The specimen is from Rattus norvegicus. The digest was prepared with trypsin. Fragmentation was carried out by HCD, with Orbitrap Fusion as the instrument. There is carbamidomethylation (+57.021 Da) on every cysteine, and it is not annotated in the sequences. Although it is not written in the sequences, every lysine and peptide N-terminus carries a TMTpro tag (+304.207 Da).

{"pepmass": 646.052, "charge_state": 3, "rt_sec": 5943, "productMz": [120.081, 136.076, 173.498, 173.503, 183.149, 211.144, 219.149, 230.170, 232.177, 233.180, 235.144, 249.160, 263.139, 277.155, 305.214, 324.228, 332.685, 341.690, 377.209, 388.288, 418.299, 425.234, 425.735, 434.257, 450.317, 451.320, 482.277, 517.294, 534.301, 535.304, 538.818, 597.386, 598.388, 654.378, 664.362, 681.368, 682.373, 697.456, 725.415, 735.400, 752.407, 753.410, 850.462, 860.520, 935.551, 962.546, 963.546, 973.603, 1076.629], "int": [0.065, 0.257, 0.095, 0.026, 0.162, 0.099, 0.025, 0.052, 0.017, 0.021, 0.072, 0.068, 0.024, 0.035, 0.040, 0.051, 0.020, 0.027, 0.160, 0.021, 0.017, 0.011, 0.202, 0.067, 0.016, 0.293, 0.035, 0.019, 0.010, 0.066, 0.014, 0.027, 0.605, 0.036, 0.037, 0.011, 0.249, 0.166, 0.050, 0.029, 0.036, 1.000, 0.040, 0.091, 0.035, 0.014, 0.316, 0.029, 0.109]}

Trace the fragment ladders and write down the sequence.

The 3+ precursor at m/z 646.052 corresponds to a neutral mass of 1935.134 Da.

The y series goes from the C-terminus, and its starting value is water plus a proton (19.018):
y1 451.320: +432.302 = K(+304.21)
y2 598.388: +147.068 = F
y3 697.456: +99.068 = V
y4 860.520: +163.064 = Y
y5 973.603: +113.083 = L/I
Whole peptide (MH+) minus the last y ion: 962.54 = a stretch of undetermined residues

b series, reading in from the N-terminus, initial value a proton (1.007):
b1 434.257: +433.250 = E with the terminal +304.21
b2 535.304: +101.047 = T
b3 682.373: +147.069 = F
b4 753.410: +71.037 = A
b5 850.462: +97.052 = P
b6 963.546: +113.084 = L/I
b7 1076.629: +113.083 = L/I

Answer: the peptide is ETFAPILYVFK, with calculated mass 1935.137 Da. The ladders do not distinguish L from I.

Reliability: 99%
Ion assignments:
- 120.081: immonium F
- 136.076: immonium Y
- 183.149: int(PI-CO)
- 211.144: int(PI)
- 235.144: int(YV-CO)
- 249.160: int(LY-CO)
- 263.139: int(YV)
- 277.155: int(LY)
- 305.214: cleaved tag
- 324.228: int(PIL)
- 434.257: b1
- 451.320: y1
- 517.294: b2-H2O
- 535.304: b2
- 598.388: y2
- 654.378: a3
- 664.362: b3-H2O
- 682.373: b3
- 697.456: y3
- 725.415: a4
- 735.400: b4-H2O
- 753.410: b4
- 850.462: b5
- 860.520: y4
- 935.551: a6
- 963.546: b6
- 973.603: y5
- 1076.629: b7